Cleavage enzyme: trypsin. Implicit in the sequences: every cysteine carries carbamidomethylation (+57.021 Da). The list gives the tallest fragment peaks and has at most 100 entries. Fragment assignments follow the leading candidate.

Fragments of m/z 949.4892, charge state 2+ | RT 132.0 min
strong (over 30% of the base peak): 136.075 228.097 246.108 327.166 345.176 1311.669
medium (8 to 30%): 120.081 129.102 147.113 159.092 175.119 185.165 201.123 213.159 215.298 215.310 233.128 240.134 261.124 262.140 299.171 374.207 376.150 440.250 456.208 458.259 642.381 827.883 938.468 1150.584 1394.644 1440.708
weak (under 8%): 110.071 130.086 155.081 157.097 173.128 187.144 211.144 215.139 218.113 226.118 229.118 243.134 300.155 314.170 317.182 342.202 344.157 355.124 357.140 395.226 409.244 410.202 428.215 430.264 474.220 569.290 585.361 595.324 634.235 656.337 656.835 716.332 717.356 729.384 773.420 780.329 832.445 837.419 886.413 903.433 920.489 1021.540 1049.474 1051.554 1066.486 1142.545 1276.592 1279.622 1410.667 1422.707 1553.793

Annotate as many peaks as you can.
y1-H2O at 129.102, y1-NH3 at 130.086, Y immonium at 136.075, y1 at 147.113, W immonium at 159.092, int(TV-CO) at 173.128, int(VI-CO) at 185.165, int(LT-CO) at 187.144, int(TV) at 201.123, int(VI) at 213.159, int(LT) at 215.139, a3 at 218.113, b3-H2O at 228.097, int(PY-CO) at 233.128, int(IE) at 243.134, b3 at 246.108, int(PY) at 261.124, a4 at 317.182, b4-H2O at 327.166, int(VIE) at 342.202, int(TNQ) at 344.157, b4 at 345.176, int(PYL) at 374.207, y3 at 409.244, a5 at 430.264, b5-H2O at 440.250, b5 at 458.259, b6-H2O at 569.290, y4 at 595.324, y10²⁺ at 656.337, y10²⁺ isotope at 656.835, int(PYLTNQ) at 717.356, y6 at 837.419, y7 at 938.468, y8 at 1051.554, y10 at 1311.669, y11-H2O at 1422.707, y11 at 1440.708, y12 at 1553.793

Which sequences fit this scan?
SGTVIEPYLTNQWYVK 0.99

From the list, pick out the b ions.
b3, b4 and b5.

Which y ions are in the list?
y1, y3, y4, y6, y7, y8, y10, y11 and y12.

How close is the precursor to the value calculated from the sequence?
Referenced to the computed m/z of 949.4884, the error is +0.9 ppm.

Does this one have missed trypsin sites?
None present.